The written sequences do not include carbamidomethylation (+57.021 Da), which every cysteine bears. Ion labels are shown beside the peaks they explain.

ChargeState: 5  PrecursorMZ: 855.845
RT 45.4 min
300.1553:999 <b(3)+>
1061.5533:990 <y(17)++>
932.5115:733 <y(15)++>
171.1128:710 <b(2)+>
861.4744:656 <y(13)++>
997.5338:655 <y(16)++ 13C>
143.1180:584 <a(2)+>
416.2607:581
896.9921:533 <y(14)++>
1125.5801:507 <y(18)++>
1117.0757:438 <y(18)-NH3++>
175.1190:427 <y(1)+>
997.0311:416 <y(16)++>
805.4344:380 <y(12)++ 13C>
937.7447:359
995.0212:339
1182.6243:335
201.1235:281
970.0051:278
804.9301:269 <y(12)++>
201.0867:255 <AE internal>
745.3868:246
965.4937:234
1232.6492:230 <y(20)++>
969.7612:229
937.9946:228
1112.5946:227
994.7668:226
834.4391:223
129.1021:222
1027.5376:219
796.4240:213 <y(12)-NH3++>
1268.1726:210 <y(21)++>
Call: VAEVEGEQVDNKAKLEATLQEEAAIQQEHREKELQKR as its M+1 isotope
Certainty: 50%
Not ruled out: VAEVEGEQVDN[+0.9840]KAKLEATLQEEAAIQQEHREKELQKR, probability 25%; VAEVEGEQ[+0.9840]VDNKAKLEATLQEEAAIQQEHREKELQKR, probability 15%
Source protein: Mitochondrial proton/calcium exchanger protein (LETM1, O95202) | Species: Homo sapiens | Neutral mass: 4274.189 Da (M+1 peak)

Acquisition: Sample from Homo sapiens. Experimental condition: clinical group: histologically normal; time: fetal; material: ovary; extract: basic reversed-phase peptide fractionation; method: basic reversed-phase fractionation, LTQ Orbitrap Elite; fraction: 18. Protease used: trypsin. MS2 fragmentation method: HCD.